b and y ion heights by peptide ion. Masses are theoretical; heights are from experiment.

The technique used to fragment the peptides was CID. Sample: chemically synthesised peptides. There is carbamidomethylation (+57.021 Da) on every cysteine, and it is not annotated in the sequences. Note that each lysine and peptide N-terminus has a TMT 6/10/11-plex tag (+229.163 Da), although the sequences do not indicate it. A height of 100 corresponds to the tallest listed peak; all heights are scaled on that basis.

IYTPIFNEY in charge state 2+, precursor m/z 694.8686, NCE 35
311.1237 ... 5 = y2
425.1667 ... 13 = y3
506.3176 ... 10 = b2
572.2351 ... 28 = y4
607.3653 ... 38 = b3
685.3192 ... 8 = y5
782.3719 ... 26 = y6
817.5021 ... 100 = b5
883.4196 ... 5 = y7
964.5705 ... 49 = b6
1078.6134 ... 21 = b7
1207.6560 ... 3 = b8

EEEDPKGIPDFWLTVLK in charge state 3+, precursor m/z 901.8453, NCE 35
359.2128 ... 2 = b1
376.2757 ... 7 = y1
488.2554 ... 2 = b2
489.3598 ... 9 = y2
588.4282 ... 4 = y3
593.8214 ... 3 = b6^2+
617.2980 ... 3 = b3
622.3322 ... 8 = b7^2+
625.8710 ... 6 = y8^2+
674.3973 ... 1 = y9^2+
678.8742 ... 32 = b8^2+
689.4759 ... 9 = y4
727.4006 ... 2 = b9^2+
732.3250 ... 66 = b4
784.9141 ... 49 = b10^2+
802.5599 ... 7 = y5
858.4482 ... 9 = b11^2+
938.0790 ... 3 = y12^2+
951.4879 ... 11 = b12^2+
986.6054 ... 100 = y13^2+
988.6393 ... 4 = y6
1008.0300 ... 12 = b13^2+
1044.1189 ... 3 = y14^2+
1058.5538 ... 5 = b14^2+
1108.0880 ... 6 = b15^2+
1108.6401 ... 3 = y15^2+
1135.7076 ... 18 = y7
1164.6300 ... 6 = b16^2+
1347.7874 ... 17 = y9
1356.7411 ... 4 = b8
1460.8715 ... 2 = y10
1517.8929 ... 1 = y11

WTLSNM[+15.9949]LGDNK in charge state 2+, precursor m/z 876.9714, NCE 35
416.2495 ... 12 = b1
490.3187 ... 100 = y2
517.2972 ... 12 = b2
630.3813 ... 12 = b3
662.3671 ... 12 = y4
717.4133 ... 12 = b4
775.4511 ... 12 = y5
831.4562 ... 12 = b5
1123.5615 ... 12 = y8
1263.6241 ... 50 = b9
1337.6932 ... 12 = y10

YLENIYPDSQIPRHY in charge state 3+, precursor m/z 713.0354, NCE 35
319.1401 ... 2 = y2
343.1927 ... 1 = y5^2+
393.2336 ... 2 = b1
450.7379 ... 14 = y7^2+
475.2412 ... 6 = y3
506.3176 ... 5 = b2
508.2514 ... 2 = y8^2+
556.7778 ... 77 = y9^2+
572.2939 ... 72 = y4
635.3602 ... 8 = b3
638.3094 ... 24 = y10^2+
685.3780 ... 15 = y5
694.8515 ... 19 = y11^2+
749.4031 ... 52 = b4
751.8730 ... 4 = y12^2+
813.4366 ... 6 = y6
862.4872 ... 100 = b5
872.9363 ... 1 = y14^2+
900.4686 ... 13 = y7
909.9830 ... 6 = b13^2+
978.5125 ... 8 = b14^2+
1015.4955 ... 8 = y8
1025.5505 ... 84 = b6
1112.5483 ... 92 = y9
1237.6302 ... 6 = b8
1275.6117 ... 5 = y10
1452.7208 ... 2 = b10

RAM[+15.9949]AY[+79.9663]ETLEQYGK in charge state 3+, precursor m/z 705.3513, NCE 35
298.6839 ... 1 = y3^2+
302.6756 ... 1 = b3^2+
338.1941 ... 1 = b4^2+
362.7132 ... 2 = y4^2+
376.2757 ... 11 = y1
386.2713 ... 2 = b1
427.2345 ... 1 = y5^2+
433.2972 ... 69 = y2
457.3084 ... 1 = b2
459.7090 ... 3 = b5^2+
524.2302 ... 8 = b6^2+
534.3004 ... 5 = y7^2+
574.7541 ... 13 = b7^2+
596.3605 ... 57 = y3
598.8217 ... 3 = y8^2+
604.3438 ... 2 = b3
631.2961 ... 16 = b8^2+
675.3809 ... 2 = b4
695.8174 ... 35 = b9^2+
720.3365 ... 2 = y9^2+
724.4191 ... 25 = y4
759.8467 ... 100 = b10^2+
841.3784 ... 69 = b11^2+
853.4617 ... 21 = y5
869.8891 ... 11 = b12^2+
966.5458 ... 3 = y6
1047.4532 ... 3 = b6
1067.5934 ... 2 = y7
1148.5009 ... 2 = b7
1261.5850 ... 5 = b8
1390.6276 ... 4 = b9

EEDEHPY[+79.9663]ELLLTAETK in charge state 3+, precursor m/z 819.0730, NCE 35
359.2128 ... 2 = b1
376.2757 ... 21 = y1
435.1956 ... 2 = b5^2+
477.3234 ... 21 = y2
488.2554 ... 3 = b2
502.8131 ... 1 = y7^2+
559.3552 ... 1 = y8^2+
603.2823 ... 13 = b3
605.2368 ... 8 = b7^2+
606.3660 ... 32 = y3
669.7581 ... 17 = b8^2+
677.4031 ... 29 = y4
726.3001 ... 67 = b9^2+
732.3250 ... 7 = b4
745.3912 ... 2 = y10^2+
778.4508 ... 49 = y5
782.8421 ... 100 = b10^2+
793.9177 ... 25 = y11^2+
839.3842 ... 35 = b11^2+
862.4471 ... 6 = y12^2+
869.3839 ... 25 = b5
889.9080 ... 13 = b12^2+
891.5349 ... 23 = y6
925.4266 ... 7 = b13^2+
926.9684 ... 4 = y13^2+
966.4366 ... 2 = b6
984.4819 ... 2 = y14^2+
989.9479 ... 33 = b14^2+
1004.6190 ... 8 = y7
1040.4717 ... 13 = b15^2+
1049.0032 ... 4 = y15^2+
1117.7030 ... 2 = y8
1246.7456 ... 2 = y9
1451.5929 ... 1 = b9
1564.6770 ... 2 = b10
1677.7611 ... 1 = b11

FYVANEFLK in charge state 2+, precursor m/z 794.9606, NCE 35
376.2757 ... 45 = y1
377.2386 ... 73 = b1
475.7791 ... 9 = y6^2+
489.3598 ... 32 = y2
525.3133 ... 18 = y7^2+
540.3019 ... 86 = b2
606.8449 ... 82 = y8^2+
636.4282 ... 68 = y3
639.3704 ... 100 = b3
710.4075 ... 50 = b4
765.4708 ... 45 = y4
824.4504 ... 27 = b5
879.5137 ... 59 = y5
950.5508 ... 100 = y6
953.4930 ... 55 = b6
1049.6193 ... 68 = y7
1100.5614 ... 41 = b7
1212.6826 ... 82 = y8
1213.6455 ... 64 = b8

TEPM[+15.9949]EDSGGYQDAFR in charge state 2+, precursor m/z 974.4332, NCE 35
393.2245 ... 33 = y3
460.2605 ... 42 = b2
913.4163 ... 8 = y8
948.4182 ... 42 = b6
1000.4483 ... 100 = y9
1115.4752 ... 17 = y10
1488.6060 ... 25 = y13
1555.6420 ... 17 = b12

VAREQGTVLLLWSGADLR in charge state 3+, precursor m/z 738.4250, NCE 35
288.2030 ... 63 = y2
329.2386 ... 3 = b1
343.2133 ... 3 = b4^2+
474.2671 ... 2 = y4
486.2772 ... 5 = b7^2+
531.2885 ... 11 = y5
535.8114 ... 18 = b8^2+
556.3768 ... 2 = b3
592.3535 ... 51 = b9^2+
618.3206 ... 25 = y6
648.8955 ... 92 = b10^2+
685.4194 ... 5 = b4
700.8984 ... 11 = y13^2+
705.4375 ... 83 = b11^2+
798.4772 ... 26 = b12^2+
804.3999 ... 42 = y7
813.4780 ... 3 = b5
841.9932 ... 12 = b13^2+
870.4995 ... 5 = b6
906.0225 ... 5 = b15^2+
917.4839 ... 22 = y8
943.0181 ... 5 = y17^2+
963.5359 ... 100 = b16^2+
971.5472 ... 2 = b7
1020.0780 ... 6 = b17^2+
1030.5680 ... 17 = y9
1070.6156 ... 5 = b8
1143.6521 ... 5 = y10
1183.6996 ... 6 = b9
1296.7837 ... 8 = b10
1409.8678 ... 9 = b11

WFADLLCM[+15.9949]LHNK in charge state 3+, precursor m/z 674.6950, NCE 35
314.1924 ... 44 = y3^2+
376.2757 ... 44 = y1
490.3187 ... 100 = y2
524.2675 ... 11 = y6^2+
627.3776 ... 89 = y3
637.3516 ... 56 = y8^2+
740.4617 ... 22 = y4
749.3820 ... 78 = b4
766.8832 ... 33 = b10^2+
803.9178 ... 11 = y11^2+
823.9047 ... 22 = b11^2+
862.4661 ... 56 = b5
975.5501 ... 56 = b6
1135.5808 ... 11 = b7

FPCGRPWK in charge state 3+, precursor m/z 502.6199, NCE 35
188.6415 ... 2 = y1^2+
330.2076 ... 24 = y3^2+
376.2757 ... 40 = y1
377.2386 ... 50 = b1
408.2581 ... 2 = y4^2+
424.2260 ... 100 = b5^2+
436.7688 ... 6 = y5^2+
472.7523 ... 18 = b6^2+
474.2914 ... 10 = b2
516.7842 ... 2 = y6^2+
562.3550 ... 19 = y2
565.7920 ... 96 = b7^2+
634.3220 ... 19 = b3
659.4078 ... 95 = y3
691.3435 ... 15 = b4
847.4446 ... 2 = b5
1129.6138 ... 1 = y7

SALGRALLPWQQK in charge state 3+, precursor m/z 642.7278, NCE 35
316.7001 ... 1 = y3^2+
317.2022 ... 7 = b1
357.7266 ... 15 = b5^2+
376.2757 ... 34 = y1
388.2393 ... 7 = b2
393.2452 ... 7 = b6^2+
409.7397 ... 3 = y4^2+
449.7872 ... 25 = b7^2+
458.2661 ... 34 = y5^2+
501.3234 ... 10 = b3
504.3343 ... 40 = y2
506.3293 ... 47 = b8^2+
514.8082 ... 10 = y6^2+
554.8557 ... 16 = b9^2+
558.3448 ... 6 = b4
571.3502 ... 7 = y7^2+
606.8687 ... 1 = y8^2+
632.3929 ... 35 = y3
647.8953 ... 7 = b10^2+
684.9193 ... 3 = y9^2+
711.9246 ... 35 = b11^2+
713.4301 ... 15 = y10^2+
714.4460 ... 12 = b5
769.9720 ... 26 = y11^2+
775.9539 ... 25 = b12^2+
785.4831 ... 21 = b6
805.4906 ... 35 = y12^2+
818.4722 ... 19 = y4
898.5671 ... 16 = b7
915.5250 ... 100 = y5
1011.6512 ... 47 = b8
1028.6090 ... 10 = y6
1141.6931 ... 4 = y7
1212.7302 ... 6 = y8
1294.7833 ... 6 = b10
1422.8419 ... 3 = b11

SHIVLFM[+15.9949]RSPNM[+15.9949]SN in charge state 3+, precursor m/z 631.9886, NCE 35
220.0928 ... 4 = y2
284.1762 ... 12 = b3^2+
333.7104 ... 39 = b4^2+
367.1282 ... 4 = y3
390.2525 ... 36 = b5^2+
454.2611 ... 20 = b2
463.7867 ... 16 = b6^2+
481.1711 ... 3 = y4
484.6999 ... 2 = y8^2+
537.3044 ... 20 = b7^2+
558.2341 ... 8 = y9^2+
567.3452 ... 20 = b3
578.2239 ... 39 = y5
614.7761 ... 21 = y10^2+
615.3549 ... 72 = b8^2+
658.8710 ... 100 = b9^2+
664.3103 ... 2 = y11^2+
665.2559 ... 16 = y6
666.4136 ... 29 = b4
707.3973 ... 4 = b10^2+
720.8524 ... 3 = y12^2+
764.4188 ... 38 = b11^2+
779.4977 ... 11 = b5
789.3818 ... 2 = y13^2+
821.3571 ... 10 = y7
837.9365 ... 58 = b12^2+
881.4525 ... 23 = b13^2+
926.5661 ... 2 = b6
968.3925 ... 13 = y8
1115.4608 ... 12 = y9
1228.5449 ... 5 = y10
1229.7026 ... 4 = b8